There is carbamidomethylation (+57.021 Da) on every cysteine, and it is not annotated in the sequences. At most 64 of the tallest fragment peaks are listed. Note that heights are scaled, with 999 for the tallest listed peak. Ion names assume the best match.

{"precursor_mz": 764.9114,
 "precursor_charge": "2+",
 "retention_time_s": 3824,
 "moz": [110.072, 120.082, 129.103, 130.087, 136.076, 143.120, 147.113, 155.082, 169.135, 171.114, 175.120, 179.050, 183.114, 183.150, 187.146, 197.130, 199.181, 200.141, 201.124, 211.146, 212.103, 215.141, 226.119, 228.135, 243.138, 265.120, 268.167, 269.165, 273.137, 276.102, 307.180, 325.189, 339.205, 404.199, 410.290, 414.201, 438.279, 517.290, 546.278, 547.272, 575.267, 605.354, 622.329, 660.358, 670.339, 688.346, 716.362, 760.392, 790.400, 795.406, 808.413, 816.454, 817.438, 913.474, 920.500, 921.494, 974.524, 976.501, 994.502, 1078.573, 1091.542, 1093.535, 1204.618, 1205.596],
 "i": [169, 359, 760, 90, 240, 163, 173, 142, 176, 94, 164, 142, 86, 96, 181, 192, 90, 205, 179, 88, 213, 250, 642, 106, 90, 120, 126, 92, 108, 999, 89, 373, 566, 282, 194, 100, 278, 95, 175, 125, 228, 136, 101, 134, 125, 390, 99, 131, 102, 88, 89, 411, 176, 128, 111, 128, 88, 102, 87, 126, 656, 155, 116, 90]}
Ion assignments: 179.050: y1 +C | 276.102: y2 +P | 404.199: y3 +K | 517.290: y4 +I | 790.400: y6 +SW | 994.502: y8 +GF | 1091.542: y9 +P | 546.278: y9(2+) | 1204.618: y10 +L | 197.130: b2 +VP | 325.189: b3 +Q | 438.279: b4 +L | 307.180: b3-H2O | 169.135: a2 | 268.167: internal-LPG | 339.205: internal-PQL | 575.267: internal-PGFSW | 688.346: internal-PGFSWI | 120.082: immonium F
Best match: VPQLPGFSWIKPC 99%
Modifications: only the fixed ones | Elemental formula: C73H109N17O17S | Calculated monoisotopic mass: 1527.7908 Da | Mass error: +11.4 ppm | Explained intensity: 42% | From protein: Arginase-2, mitochondrial (ARG2, P78540) | Neutral mass: 1527.808 Da | Order taken from the database: V1-P2, G6-F7, S8-W9

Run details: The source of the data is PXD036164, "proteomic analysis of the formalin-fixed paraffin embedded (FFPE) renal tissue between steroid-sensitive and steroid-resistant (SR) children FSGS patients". Derived from Homo sapiens. Sample details: material: kidney biopsy, formalin-fixed paraffin-embedded; clinical group: focal segmental glomerulosclerosis (children). The enzyme used for digestion was trypsin. Tandem mass spectra were obtained on Q Exactive HF by means of HCD fragmentation.